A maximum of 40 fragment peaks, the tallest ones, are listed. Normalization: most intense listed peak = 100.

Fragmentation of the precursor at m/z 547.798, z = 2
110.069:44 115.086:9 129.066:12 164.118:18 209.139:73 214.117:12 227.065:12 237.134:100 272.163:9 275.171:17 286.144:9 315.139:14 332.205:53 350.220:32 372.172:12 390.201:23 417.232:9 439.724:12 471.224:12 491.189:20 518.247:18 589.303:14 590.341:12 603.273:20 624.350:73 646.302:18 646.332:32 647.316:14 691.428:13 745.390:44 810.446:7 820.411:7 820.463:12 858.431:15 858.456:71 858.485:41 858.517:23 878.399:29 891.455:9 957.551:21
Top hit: HVLVGAQDAGK [confident]
Modified residues: none | Formula: C47H79N15O15 | Intensity explained: 60% | Bonds covered: 9 of 10 | Specificity: one end was not made by the enzyme
Fragment assignments:
mz,ion
110.069,imm(H)
129.066,int GA
209.139,a2
237.134,b2
275.171,y3
286.144,y6-H2O(2+)
315.139,y7-NH3(2+)
332.205,b3-H2O
350.220,b3
390.201,y4
518.247,y5
589.303,y6
646.302,y7
647.316,y7 iso1
745.390,y8
820.411,b8
858.456,y9
891.455,b9
957.551,y10

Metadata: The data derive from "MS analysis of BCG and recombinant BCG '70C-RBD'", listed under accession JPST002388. enzyme=trypsin. MS/MS acquired on TripleTOF 5600.